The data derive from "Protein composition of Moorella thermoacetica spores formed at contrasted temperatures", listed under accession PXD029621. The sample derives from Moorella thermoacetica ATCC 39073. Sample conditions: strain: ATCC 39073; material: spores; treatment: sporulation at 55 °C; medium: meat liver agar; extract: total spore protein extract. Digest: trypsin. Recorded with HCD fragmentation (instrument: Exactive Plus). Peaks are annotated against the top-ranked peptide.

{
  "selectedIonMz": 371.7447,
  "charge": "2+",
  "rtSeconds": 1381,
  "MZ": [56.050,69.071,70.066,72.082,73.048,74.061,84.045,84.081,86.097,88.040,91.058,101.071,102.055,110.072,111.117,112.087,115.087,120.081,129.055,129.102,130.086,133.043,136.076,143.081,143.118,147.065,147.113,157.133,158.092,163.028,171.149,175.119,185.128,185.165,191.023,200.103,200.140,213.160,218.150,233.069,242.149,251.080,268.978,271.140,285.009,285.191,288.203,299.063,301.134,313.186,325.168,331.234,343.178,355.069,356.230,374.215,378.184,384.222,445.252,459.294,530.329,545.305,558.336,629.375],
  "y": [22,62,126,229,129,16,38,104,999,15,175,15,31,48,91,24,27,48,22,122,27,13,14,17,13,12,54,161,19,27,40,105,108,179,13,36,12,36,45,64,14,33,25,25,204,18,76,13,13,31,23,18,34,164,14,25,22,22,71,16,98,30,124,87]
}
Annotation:
147.113 → y1
218.150 → y2
331.234 → y3
459.294 → y5
530.329 → y6
213.160 → b2
129.102 → y1-H2O
130.086 → y1-NH3
200.140 → y2-H2O
185.165 → a2
200.103 → int AGA
242.149 → int GAL
313.186 → int AGAL
72.082 → immonium V
84.081 → immonium K-NH3
86.097 → immonium L/I
Proposed peptide: IVAGALAK [98%]
Mods: none; Matched intensity: 45%; Cleavages seen: 5 of 7
Another precursor seems to contribute: IALAQAR, 2+, precursor 371.73. Ions: y1 175.119, b2 185.128, y3 374.215, y4 445.252, y5 558.336, y6 629.375